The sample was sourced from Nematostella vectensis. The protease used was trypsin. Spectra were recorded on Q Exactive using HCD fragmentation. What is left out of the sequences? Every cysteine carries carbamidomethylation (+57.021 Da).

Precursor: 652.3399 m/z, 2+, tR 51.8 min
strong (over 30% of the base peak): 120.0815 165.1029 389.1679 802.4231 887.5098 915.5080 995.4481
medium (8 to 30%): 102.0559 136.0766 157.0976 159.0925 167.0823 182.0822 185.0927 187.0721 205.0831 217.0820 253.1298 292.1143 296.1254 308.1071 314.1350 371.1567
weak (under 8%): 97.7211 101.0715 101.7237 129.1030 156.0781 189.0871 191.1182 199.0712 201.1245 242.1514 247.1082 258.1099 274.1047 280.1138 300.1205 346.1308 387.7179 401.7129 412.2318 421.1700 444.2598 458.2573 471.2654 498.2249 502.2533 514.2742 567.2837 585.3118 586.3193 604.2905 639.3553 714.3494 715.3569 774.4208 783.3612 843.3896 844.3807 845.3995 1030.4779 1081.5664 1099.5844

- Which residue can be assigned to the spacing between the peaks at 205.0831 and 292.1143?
  The gap comes to 87.0312. The residue that fits is serine (S), residue mass 87.0320.

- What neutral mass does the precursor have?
  Evaluating 2 × (m/z − 1.00728) gives 1302.665 Da.

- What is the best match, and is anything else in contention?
  - LSNRPAYLPSEG [secure]

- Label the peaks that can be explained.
  915.5080 (b8), 389.1679 (y4), 887.5098 (a8), 802.4231 (b7), 187.0721 (y2-H2O), 185.0927 (int. PS), 296.1254 (int. PSE-H2O), 167.0823 (int. PS-H2O), 314.1350 (int. PSE), 217.0820 (int. SE), 292.1143 (y3), 136.0766 (imm(Y)), 371.1567 (y4-H2O), 157.0976 (int. PS-CO), 102.0559 (imm(E)), 205.0831 (y2), 502.2533 (y5), 458.2573 (b8 2+), 1099.5844 (b10), 471.2654 (b4), 189.0871 (int. SE-CO), 639.3553 (b6), 274.1047 (y3-H2O), 401.7129 (b7 2+), 1081.5664 (b10-H2O), 199.0712 (int. SE-H2O), 201.1245 (b2)